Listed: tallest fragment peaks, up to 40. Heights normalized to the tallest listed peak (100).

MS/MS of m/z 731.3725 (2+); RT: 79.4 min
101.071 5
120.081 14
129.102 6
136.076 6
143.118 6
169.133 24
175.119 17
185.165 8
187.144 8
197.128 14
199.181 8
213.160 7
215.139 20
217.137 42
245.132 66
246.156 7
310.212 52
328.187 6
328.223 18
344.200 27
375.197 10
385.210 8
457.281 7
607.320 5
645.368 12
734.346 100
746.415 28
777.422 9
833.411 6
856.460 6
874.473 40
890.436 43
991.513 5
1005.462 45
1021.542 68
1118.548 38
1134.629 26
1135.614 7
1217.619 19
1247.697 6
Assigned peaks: 734.346 [y(6)], 245.132 [b(2)], 1005.462 [y(9)], 890.436 [y(8)], 217.137 [a(2)], 1118.548 [y(10)], 344.200 [b(3)], 169.133 [internal-VP-CO], 1217.619 [y(11)], 175.119 [y(1)], 197.128 [internal-VP], 120.081 [F immonium], 375.197 [y(3)], 185.165 [internal-VL-CO], 385.210 [internal-VLDG], 213.160 [internal-VL], 457.281 [b(4)], 246.156 [y(2)], 328.187 [internal-VLD], 833.411 [y(7)]
Top candidate: LMVLDGVPFDEAR
Conf.: confident, 99%
Other possibilities: none found
Mods: none
Chemical formula: C65H104N16O20S
Calculated monoisotopic mass: 1460.7334 Da
Share of listed intensity explained: 60%
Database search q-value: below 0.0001
From protein: Amidase (Pden_2671, A1B5G4)
Location: 248-260
Organism: Paracoccus denitrificans
Stretches of unproven order: L1-M2, P8-D10

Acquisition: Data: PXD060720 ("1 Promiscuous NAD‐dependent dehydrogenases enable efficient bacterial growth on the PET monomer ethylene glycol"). Biological source: Paracoccus denitrificans SD1. The sample: material: cells. Digestion was done with trypsin. The instrument in this experiment was Orbitrap Exploris 480; ions were fragmented by HCD.